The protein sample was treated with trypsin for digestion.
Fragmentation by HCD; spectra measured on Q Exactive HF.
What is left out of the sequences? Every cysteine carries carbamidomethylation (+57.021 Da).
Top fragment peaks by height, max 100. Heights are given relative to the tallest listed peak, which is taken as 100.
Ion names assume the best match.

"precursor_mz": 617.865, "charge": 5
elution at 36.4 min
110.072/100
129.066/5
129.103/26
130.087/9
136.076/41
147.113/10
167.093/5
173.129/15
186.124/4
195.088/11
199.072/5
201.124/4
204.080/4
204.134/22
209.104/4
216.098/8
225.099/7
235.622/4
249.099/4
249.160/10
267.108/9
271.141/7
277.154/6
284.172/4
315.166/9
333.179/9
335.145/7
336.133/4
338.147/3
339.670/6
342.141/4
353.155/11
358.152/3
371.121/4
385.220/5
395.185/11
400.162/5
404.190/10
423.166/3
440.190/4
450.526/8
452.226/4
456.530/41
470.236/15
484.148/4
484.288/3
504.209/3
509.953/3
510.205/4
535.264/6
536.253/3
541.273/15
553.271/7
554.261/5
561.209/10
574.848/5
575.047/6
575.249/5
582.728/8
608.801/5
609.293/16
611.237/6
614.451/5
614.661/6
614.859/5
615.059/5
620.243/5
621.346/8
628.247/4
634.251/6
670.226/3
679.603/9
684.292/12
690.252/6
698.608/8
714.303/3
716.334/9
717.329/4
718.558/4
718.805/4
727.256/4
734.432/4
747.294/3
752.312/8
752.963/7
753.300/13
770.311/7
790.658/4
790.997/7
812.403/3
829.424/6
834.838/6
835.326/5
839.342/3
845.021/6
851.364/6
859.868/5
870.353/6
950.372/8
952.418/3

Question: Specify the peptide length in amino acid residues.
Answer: Residues: 26.

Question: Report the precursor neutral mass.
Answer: The m/z less the proton mass (1.00728), all multiplied by 5, is 3084.289 Da.

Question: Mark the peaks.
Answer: 147.113 y1+; 204.134 y2+; 333.179 y3+; 167.093 y3++; 470.236 y4+; 235.622 y4++; 541.273 y5+; 271.141 y5++; 339.670 y6++; 404.190 y7++; 684.292 y11++; 456.530 y11+++; 770.311 y13++; 834.838 y14++; 870.353 y15++; 950.372 y16++; 679.603 y17+++; 698.608 y18+++; 752.963 y19+++; 790.658 y20+++; 845.021 y21+++; 574.848 y24^5; 216.098 b2+; 353.155 b3+; 440.190 b4+; 553.271 b5+; 716.334 b6+; 829.424 b7+; 859.868 b15++; 129.103 y1-H2O+; 130.087 y1-NH3+; 186.124 y2-H2O+; 315.166 y3-H2O+; 452.226 y4-H2O+; 395.185 y7-H2O++; 199.072 b2-NH3+; 335.145 b3-H2O+; 336.133 b3-NH3+; 423.166 b4-NH3+; 535.264 b5-H2O+; 536.253 b5-NH3+; 812.403 b7-NH3+; 173.129 internal SL-CO; 195.088 internal GH; 201.124 internal SL; 209.104 internal HA; 225.099 internal HS; 249.099 internal EH-H2O; 249.160 internal LY-CO; 267.108 internal EH; 277.154 internal LY; 338.147 internal EHA; 358.152 internal YGH; 561.209 internal DCRE; 110.072 Imm-H; 136.076 Imm-Y; 575.047 y24^5 isotope; 575.249 y24^5 2nd isotope; 753.300 y19+++ isotope; 790.997 y20+++ isotope

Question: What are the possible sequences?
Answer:
1) TNHSLYLYGHCAEGDCREDEHAHEGK: 99%